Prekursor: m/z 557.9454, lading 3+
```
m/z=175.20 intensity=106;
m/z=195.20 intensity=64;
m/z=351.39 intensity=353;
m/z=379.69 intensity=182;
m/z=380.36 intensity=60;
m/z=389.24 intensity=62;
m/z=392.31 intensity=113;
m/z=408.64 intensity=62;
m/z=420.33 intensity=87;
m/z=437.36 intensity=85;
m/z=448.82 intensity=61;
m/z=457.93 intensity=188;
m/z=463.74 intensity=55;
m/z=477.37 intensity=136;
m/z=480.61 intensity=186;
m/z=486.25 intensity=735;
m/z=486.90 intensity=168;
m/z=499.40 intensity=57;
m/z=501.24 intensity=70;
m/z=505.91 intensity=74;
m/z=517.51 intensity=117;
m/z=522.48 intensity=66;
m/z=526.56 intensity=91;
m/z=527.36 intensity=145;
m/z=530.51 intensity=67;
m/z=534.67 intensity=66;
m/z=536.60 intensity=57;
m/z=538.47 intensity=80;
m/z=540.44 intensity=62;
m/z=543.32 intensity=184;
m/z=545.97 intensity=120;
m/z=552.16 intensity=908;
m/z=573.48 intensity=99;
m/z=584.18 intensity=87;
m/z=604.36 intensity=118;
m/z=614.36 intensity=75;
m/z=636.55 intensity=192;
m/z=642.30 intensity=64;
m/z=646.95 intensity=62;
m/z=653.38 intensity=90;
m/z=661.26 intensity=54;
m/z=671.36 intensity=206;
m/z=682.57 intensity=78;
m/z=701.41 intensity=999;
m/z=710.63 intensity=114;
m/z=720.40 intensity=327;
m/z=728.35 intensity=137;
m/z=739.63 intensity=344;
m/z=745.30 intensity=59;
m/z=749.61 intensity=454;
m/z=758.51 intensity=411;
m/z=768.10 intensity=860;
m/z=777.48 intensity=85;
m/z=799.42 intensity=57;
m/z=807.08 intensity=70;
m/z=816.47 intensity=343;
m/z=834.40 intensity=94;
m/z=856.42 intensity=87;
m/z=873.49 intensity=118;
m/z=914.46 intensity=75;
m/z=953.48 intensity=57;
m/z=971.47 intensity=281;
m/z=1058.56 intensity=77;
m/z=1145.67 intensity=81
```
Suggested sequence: HGGGAFSGK[Carbamidomethyl]DPSKVDR
Probability correct: 40%
Next best: HGGGAFSGKD[Carbamidomethyl]PSKVDR, probability 35%
The site of the modification is ambiguous.
Measured neutral mass: 1670.814 Da
Fragment ions for the leading candidate: y1 (175.20) | y6++ (351.39) | y3 (389.24) | b10-H2O++ (477.37) | b10++ (486.25) | y8++ (501.24) | b6 (527.36) | precursor-H2O+++ (552.16) | y10++ (573.48) | y5 (604.36) | b7 (614.36) | b13++ (642.30) | y11++ (646.95) | b8 (671.36) | y12++ (682.57) | y6 (701.41) | y14++ (739.63) | b15++ (749.61) | y15++ (768.10) | y7-NH3 (799.42) | y7 (816.47) | b9 (856.42) | b10-H2O (953.48) | b10 (971.47) | y9 (1058.56) | y10 (1145.67)

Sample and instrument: The study cultivates the Antarctic nanohaloarchaeon Candidatus Nanohaloarchaeum antarcticus and shows it depends on the haloarchaeal host Halorubrum lacusprofundi. Proteomics of an enrichment co-culture rich in the nanohaloarchaeon assessed its metabolic pathways and the very large SPEARE protein. Protein from one culture was separated by gel electrophoresis into molecular-weight slices, and each slice was analysed. Sample details: run type: fraction series; organism: Candidatus Nanohaloarchaeum antarcticus with Halorubrum lacusprofundi (enrichment co-culture); material: cells (whole cell protein extract); extract: SDS-PAGE gel slice, in-gel trypsin digest; fraction: gel slice below 52 kDa. Digestion of the proteins employed trypsin. The peptides were measured on Orbitrap Fusion Lumos. Fragment masses are of low resolution, good to about 0.5 m/z.